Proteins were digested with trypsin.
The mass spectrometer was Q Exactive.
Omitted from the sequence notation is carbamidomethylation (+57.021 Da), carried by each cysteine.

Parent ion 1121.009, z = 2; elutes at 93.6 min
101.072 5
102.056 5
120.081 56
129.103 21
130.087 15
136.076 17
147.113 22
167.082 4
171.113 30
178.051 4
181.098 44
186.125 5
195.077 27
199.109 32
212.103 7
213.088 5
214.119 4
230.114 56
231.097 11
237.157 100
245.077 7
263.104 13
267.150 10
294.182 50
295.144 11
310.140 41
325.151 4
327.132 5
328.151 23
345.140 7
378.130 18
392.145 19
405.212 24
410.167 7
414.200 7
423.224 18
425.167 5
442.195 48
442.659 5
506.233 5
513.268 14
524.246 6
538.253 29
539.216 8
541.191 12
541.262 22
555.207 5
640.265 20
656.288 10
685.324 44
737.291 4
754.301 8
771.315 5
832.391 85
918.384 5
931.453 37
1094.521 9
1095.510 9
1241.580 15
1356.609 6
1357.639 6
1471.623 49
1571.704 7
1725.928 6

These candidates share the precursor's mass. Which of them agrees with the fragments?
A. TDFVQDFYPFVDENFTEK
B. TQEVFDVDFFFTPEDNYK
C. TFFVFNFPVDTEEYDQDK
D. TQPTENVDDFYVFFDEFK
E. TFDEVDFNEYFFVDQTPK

D, peptide TQPTENVDDFYVFFDEFK.

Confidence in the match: 99%
Peak assignments:
101.07 → immonium Q
102.06 → immonium E
120.08 → immonium F
129.10 → y1-18
130.09 → y1-17
136.08 → immonium Y
147.11 → y1
171.11 → int PT-28
181.10 → int PT-18
186.13 → int NV-28
199.11 → int PT
212.10 → b2-18
213.09 → b2-17
214.12 → int NV
230.11 → b2
231.10 → int TE
245.08 → int DE
263.10 → int DF
267.15 → int FF-28
294.18 → y2
295.14 → int FF
310.14 → b3-17
327.13 → int TEN-18
328.15 → int PTE
345.14 → int TEN
378.13 → int DDF
392.15 → int FDE
405.21 → y3-18
423.22 → y3
442.20 → int PTEN
538.25 → y4
539.22 → int FFDE
541.19 → int DDFY
541.26 → int PTENV
656.29 → int PTENVD
685.32 → y5
832.39 → y6
931.45 → y7
1094.52 → y8
1241.58 → y9
1356.61 → y10